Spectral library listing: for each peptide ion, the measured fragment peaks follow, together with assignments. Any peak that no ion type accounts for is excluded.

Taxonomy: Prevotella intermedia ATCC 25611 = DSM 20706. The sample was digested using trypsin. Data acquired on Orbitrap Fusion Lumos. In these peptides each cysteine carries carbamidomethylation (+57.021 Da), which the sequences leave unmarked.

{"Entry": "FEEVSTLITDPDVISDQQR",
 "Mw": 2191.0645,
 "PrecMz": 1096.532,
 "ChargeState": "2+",
 "mz": [120.080, 175.119, 201.123, 229.118, 249.123, 259.092, 277.118, 284.160, 302.171, 312.155, 340.150, 358.161, 378.166, 406.161, 414.207, 431.236, 477.235, 505.229, 546.261, 633.295, 675.299, 746.379, 788.382, 845.447, 1039.516, 1040.506, 1057.527, 1087.531, 1172.553, 1273.600, 1386.684, 1499.767, 1600.812, 1601.817, 1687.847],
 "RelativeIntensity": [80, 80, 24, 27, 117, 61, 230, 55, 36, 42, 22, 44, 22, 245, 29, 222, 33, 67, 34, 95, 21, 72, 26, 226, 28, 44, 999, 33, 107, 266, 202, 61, 33, 39, 65],
 "label": ["imm. F", "y1", "internal IS", "internal EV", "a2", "internal EE", "b2", "internal STL-H2O", "internal STL", "internal PDV", "internal EEV-H2O", "internal EEV", "a3", "b3", "y3-NH3", "y3", "a4", "b4", "y4", "y5", "b6-H2O", "y6", "b7-H2O", "y7", "y9-H2O", "y9-NH3", "y9", "parent-H2O^2", "y10", "y11", "y12", "y13", "y14", "y14 M+1", "y15"]}
Match confidence: 0.90

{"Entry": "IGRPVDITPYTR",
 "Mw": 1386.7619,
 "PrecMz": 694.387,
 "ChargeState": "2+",
 "mz": [112.086, 171.112, 175.118, 259.139, 299.218, 310.189, 312.155, 327.213, 519.255, 531.283, 536.282, 600.815, 609.333, 637.329, 637.843, 638.360, 685.381, 685.876, 750.412, 834.484, 852.491, 865.440, 1061.558],
 "RelativeIntensity": [60, 56, 275, 115, 53, 90, 96, 726, 216, 92, 147, 65, 86, 113, 63, 653, 63, 153, 728, 54, 250, 248, 999],
 "label": ["imm. R-NH3", "b2", "y1", "y2-NH3", "a3", "b3-NH3", "internal PVD", "b3", "y4-NH3", "y9^2", "y4", "y10-NH3^2", "y10^2", "y5", "y11^2", "b6", "parent-H2O^2", "parent-NH3^2", "y6", "b8-H2O", "b8", "y7", "y9"]}
Match confidence: 0.99

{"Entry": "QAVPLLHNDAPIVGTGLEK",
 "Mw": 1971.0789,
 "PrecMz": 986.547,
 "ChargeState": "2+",
 "mz": [129.102, 130.086, 147.113, 183.149, 200.103, 211.144, 258.145, 276.156, 281.161, 282.145, 299.172, 396.225, 446.261, 604.332, 675.855, 690.360, 703.400, 837.466, 837.966, 913.537, 978.036, 984.575, 1042.531, 1099.598, 1213.642, 1350.703, 1445.776, 1673.920, 1674.918],
 "RelativeIntensity": [253, 163, 236, 187, 427, 271, 197, 195, 258, 181, 999, 175, 288, 491, 242, 199, 270, 456, 531, 470, 327, 261, 211, 183, 376, 447, 619, 176, 273],
 "label": ["y1-H2O", "y1-NH3", "y1", "internal PL-CO", "b2", "internal PL", "y2-H2O", "y2", "b3-H2O", "b3-NH3", "b3", "b4", "y4", "y6", "y13^2", "internal PLLHND", "y7", "y16^2", "y16^2 M+1", "y9", "parent-NH3^2", "y10", "b10-NH3", "y11", "y12", "y13", "y14-H2O", "y16", "y16 M+1"]}
Match confidence: 0.99